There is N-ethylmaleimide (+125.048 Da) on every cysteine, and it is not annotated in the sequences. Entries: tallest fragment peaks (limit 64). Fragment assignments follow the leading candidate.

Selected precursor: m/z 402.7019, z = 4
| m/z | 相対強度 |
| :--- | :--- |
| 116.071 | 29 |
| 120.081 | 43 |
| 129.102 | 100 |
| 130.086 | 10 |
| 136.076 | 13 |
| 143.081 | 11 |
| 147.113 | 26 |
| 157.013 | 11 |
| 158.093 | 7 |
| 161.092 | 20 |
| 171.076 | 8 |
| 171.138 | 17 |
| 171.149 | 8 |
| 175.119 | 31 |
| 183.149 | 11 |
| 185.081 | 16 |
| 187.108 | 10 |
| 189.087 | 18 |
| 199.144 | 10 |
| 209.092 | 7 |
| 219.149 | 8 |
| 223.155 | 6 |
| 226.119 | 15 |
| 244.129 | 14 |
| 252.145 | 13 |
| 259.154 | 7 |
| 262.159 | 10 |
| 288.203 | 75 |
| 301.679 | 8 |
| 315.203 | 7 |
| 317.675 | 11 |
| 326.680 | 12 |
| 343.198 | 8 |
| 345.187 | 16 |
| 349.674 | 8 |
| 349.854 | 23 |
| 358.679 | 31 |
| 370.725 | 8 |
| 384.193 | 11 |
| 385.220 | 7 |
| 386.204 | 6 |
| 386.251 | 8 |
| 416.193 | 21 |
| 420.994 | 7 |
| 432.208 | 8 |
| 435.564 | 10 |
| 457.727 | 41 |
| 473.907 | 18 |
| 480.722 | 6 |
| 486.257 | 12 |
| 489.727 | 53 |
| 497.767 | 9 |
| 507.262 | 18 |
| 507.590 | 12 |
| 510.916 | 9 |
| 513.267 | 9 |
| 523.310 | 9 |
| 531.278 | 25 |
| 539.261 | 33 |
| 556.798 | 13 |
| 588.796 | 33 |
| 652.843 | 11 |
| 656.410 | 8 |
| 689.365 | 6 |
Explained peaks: 120.081 (immonium F) | 129.102 (y1-H2O) | 130.086 (y1-NH3) | 147.113 (y1) | 161.092 (a2) | 171.076 (b2-H2O) | 189.087 (b2) | 326.680 (y5-CH4SO 2+) | 343.198 (internal DKV) | 349.674 (y5-H2O 2+) | 358.679 (y5 2+) | 384.193 (y6-CH4SO 2+) | 386.251 (y3-CH4SO) | 416.193 (y6 2+) | 432.208 (b4) | 435.564 (y10 3+) | 457.727 (y7-CH4SO 2+) | 473.907 (y11 3+) | 480.722 (y7-H2O 2+) | 489.727 (y7 2+) | 507.262 (y8-CH4SO 2+) | 507.590 (y12 3+) | 513.267 (b5-H2O) | 523.310 (y4-CH4SO) | 531.278 (b5) | 539.261 (y8 2+) | 556.798 (y9-CH4SO 2+) | 588.796 (y9 2+) | 652.843 (y10 2+)
Assignment: STDKVVFDEHM(ox)RK [near certain, 99%]
PTMs: oxidation on M11
Formula: C68H110N20O23S
Calculated monoisotopic mass: 1606.7773 Da
Backbone bonds with an ion: 9 of 12
Source protein: LD15904p (pzg, Q9VP57)
Protein positions: 367-379
Organism: Drosophila melanogaster
Precursor neutral mass: 1606.778 Da
Residues the ladder does not order: E9-R12

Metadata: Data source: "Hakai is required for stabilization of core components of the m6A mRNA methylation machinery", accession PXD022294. Sample organism: Drosophila melanogaster. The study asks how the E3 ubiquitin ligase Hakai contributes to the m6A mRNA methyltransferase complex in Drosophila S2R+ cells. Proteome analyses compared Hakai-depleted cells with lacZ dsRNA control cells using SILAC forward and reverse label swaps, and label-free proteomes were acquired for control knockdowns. Sample details: strain: S2R+; material: cells; genotype: control knockdown (lacZ dsRNA). Enzyme: trypsin. The peptide ions were fragmented by HCD; the mass spectrometer was Q Exactive Plus.